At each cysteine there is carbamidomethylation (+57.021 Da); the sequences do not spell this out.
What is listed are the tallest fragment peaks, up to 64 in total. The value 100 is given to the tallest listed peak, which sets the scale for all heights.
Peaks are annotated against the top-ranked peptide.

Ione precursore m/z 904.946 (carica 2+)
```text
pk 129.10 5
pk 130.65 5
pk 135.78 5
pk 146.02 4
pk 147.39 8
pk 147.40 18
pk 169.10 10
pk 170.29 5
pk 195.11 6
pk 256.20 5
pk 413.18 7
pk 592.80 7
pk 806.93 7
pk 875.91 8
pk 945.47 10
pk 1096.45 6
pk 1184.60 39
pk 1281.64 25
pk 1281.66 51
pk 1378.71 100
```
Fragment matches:
945.47 → y8
1184.60 → y11 +PAA
592.80 → y11++
1281.66 → y12 +P
1378.71 → y13 +P
129.10 → y1-H2O
413.18 → b6-H2O
169.10 → int AP
195.11 → int PP
Matches: {"GGSTGAPPPAAPAMIEQEK": 0.60}
Precursor neutral mass: 1807.877 Da

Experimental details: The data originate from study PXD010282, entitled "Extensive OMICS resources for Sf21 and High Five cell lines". Organisms in this study: Spodoptera frugiperda and Trichoplusia ni. Sample details: strain: High Five; material: cells; extract: tryptic peptides, high pH reversed-phase prefractionated; method: MaxQuant Andromeda peak list, HCD FTMS. Digested with trypsin. The software merged each recognised isotope cluster into one peak at charge 1.